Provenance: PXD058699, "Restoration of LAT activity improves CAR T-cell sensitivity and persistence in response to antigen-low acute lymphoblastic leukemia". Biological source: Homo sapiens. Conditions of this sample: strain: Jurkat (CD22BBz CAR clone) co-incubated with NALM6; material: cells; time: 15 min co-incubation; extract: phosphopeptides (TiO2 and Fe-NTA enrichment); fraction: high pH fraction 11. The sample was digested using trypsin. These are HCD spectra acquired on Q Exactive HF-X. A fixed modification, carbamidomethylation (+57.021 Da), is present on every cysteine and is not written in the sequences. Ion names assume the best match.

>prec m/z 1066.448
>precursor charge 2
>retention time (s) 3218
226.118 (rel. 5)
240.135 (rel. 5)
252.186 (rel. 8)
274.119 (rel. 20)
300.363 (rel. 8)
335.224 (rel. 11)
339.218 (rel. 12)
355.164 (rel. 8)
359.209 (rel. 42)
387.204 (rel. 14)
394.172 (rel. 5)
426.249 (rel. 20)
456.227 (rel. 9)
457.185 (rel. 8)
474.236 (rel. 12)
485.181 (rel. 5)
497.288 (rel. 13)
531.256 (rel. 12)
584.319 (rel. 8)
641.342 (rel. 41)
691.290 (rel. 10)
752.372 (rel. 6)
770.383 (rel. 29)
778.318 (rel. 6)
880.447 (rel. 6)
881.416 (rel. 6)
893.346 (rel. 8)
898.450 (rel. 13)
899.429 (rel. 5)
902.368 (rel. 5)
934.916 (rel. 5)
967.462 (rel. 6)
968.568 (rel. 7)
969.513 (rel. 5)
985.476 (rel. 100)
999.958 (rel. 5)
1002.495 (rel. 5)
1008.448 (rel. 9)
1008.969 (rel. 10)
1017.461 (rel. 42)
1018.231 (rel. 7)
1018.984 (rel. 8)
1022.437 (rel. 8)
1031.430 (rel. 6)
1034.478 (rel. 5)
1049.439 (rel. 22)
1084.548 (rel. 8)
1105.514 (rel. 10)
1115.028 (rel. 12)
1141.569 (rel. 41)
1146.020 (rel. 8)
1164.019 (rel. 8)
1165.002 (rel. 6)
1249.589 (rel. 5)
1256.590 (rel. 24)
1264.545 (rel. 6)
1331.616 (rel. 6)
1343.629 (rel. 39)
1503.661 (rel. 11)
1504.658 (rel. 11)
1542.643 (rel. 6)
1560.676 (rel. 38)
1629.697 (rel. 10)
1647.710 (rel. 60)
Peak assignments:
* 252.186 = y2
* 339.218 = y3
* 426.249 = y4
* 497.288 = y5
* 584.319 = y6
* 641.342 = y7
* 770.383 = y8
* 898.450 = y9
* 985.476 = y10
* 1084.548 = y11
* 1141.569 = y12
* 1256.590 = y13
* 1343.629 = y14
* 1503.661 = y15
* 1560.676 = y16
* 1647.710 = y17
* 485.181 = b4
* 752.372 = y8-H2O
* 881.416 = y9-NH3
* 967.462 = y10-H2O
* 1629.697 = y17-H2O
* 274.119 = b3-H3PO4
* 387.204 = b4-H3PO4
* 474.236 = b5-H3PO4
* 531.256 = b6-H3PO4
* 691.290 = b7-H3PO4
* 778.318 = b8-H3PO4
* 893.346 = b9-H3PO4
* 1049.439 = b11-H3PO4
* 1264.545 = b13-H3PO4
* 457.185 = a4
* 1017.461 = precursor-H3PO4^2
* 1504.658 = y15 isotope
Top candidate: FS(ph)GISGCSDGVSQEGSASSTK(+4) [0.99]
Calculated mass: 2130.8715 Da
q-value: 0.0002
Protein's organism: Homo sapiens
Observed mass: 2130.881 Da
Stretches of unproven order: F1-I4, T20-K21